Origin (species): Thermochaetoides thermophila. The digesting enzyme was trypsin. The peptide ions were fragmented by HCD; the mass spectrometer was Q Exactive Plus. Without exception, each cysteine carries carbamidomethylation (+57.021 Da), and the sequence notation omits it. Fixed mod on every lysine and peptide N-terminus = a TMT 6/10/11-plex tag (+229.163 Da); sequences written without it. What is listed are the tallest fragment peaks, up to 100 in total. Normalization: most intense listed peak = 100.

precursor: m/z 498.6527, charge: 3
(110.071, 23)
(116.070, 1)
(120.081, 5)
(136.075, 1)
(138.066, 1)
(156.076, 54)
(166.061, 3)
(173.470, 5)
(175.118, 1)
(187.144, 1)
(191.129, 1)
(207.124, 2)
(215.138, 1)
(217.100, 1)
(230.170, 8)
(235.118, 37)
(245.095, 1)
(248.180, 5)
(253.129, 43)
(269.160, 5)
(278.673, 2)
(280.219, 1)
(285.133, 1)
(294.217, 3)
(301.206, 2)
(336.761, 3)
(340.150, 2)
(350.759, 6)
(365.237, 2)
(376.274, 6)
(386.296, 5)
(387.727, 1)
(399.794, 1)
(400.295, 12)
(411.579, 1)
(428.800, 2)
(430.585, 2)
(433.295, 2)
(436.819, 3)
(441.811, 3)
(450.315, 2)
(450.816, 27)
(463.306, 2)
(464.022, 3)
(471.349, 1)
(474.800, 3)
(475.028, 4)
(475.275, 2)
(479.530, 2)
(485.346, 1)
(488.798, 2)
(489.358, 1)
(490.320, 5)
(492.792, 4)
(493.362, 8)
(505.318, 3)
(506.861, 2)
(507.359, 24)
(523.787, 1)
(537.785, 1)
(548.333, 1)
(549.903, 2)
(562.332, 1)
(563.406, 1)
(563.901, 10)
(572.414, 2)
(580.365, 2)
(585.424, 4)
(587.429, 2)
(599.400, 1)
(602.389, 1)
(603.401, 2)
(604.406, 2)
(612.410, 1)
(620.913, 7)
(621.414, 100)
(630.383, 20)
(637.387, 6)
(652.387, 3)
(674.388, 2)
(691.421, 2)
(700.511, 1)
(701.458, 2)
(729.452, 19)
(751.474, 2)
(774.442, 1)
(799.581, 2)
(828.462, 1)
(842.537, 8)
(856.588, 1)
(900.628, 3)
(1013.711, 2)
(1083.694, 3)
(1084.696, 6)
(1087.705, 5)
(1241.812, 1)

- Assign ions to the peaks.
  {"y1+": 156.076, "y2+": 253.129, "b1+": 587.429, "b1++": 294.217, "b2+": 700.511, "b2++": 350.759, "b3+": 799.581, "b3++": 400.295, "b4+": 900.628, "b4++": 450.816, "b5+": 1013.711, "b5++": 507.359, "b6++": 563.901, "b7+": 1241.812, "b7++": 621.414, "y1-H2O+": 138.066, "y2-H2O+": 235.118, "b4-H2O++": 441.811, "b7-H2O++": 612.410, "int(TI-CO)": 187.144, "int(TI)": 215.138, "imm(H)": 110.071, "tag ion": 230.170}

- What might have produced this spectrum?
  KLVTIIDPH, probability 99%